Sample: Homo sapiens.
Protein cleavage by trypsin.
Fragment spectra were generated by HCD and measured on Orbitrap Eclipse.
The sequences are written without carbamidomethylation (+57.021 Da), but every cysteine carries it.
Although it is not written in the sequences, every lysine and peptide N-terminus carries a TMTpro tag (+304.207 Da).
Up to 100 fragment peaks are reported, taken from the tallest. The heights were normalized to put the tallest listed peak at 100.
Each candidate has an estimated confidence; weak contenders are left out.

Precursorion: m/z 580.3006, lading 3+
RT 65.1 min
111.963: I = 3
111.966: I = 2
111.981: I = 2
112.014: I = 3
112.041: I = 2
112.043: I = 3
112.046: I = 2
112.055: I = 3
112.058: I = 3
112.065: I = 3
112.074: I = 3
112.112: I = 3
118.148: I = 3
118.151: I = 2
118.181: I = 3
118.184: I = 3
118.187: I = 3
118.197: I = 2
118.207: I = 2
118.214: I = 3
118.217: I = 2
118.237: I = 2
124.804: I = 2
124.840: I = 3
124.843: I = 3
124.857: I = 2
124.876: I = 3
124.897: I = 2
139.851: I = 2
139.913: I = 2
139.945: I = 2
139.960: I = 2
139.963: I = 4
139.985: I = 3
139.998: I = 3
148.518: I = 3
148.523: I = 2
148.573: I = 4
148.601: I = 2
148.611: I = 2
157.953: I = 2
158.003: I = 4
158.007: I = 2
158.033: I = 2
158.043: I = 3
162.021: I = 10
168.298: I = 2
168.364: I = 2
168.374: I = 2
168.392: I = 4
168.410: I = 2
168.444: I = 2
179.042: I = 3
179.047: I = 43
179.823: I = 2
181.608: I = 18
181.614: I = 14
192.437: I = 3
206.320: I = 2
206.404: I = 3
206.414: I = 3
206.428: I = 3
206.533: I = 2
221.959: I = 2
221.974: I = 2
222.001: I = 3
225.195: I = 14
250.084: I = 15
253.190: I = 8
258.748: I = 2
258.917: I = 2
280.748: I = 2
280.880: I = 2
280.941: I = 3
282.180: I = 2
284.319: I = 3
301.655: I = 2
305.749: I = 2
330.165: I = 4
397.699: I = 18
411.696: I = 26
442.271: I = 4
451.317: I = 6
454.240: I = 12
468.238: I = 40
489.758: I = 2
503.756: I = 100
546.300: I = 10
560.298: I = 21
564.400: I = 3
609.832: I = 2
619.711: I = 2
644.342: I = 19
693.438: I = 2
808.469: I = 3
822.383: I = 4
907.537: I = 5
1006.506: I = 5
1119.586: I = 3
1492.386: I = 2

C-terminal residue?
Cysteine, C.

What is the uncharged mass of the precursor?
1737.880 Da, from (m/z − 1.00728) × 3.

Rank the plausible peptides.
#1 HCGYLALVSALAC (0.99)

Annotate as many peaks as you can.
  179.047 y1
  250.084 y2
  301.655 b2++
  330.165 b3++
  411.696 b4++
  442.271 b1
  468.238 b5++
  503.756 b6++
  560.298 b7++
  609.832 b8++
  644.342 b9-H2O++
  822.383 b4
  1006.506 b6
  1119.586 b7

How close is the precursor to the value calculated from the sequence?
The calculated m/z is 580.3028, so the error is -3.9 ppm.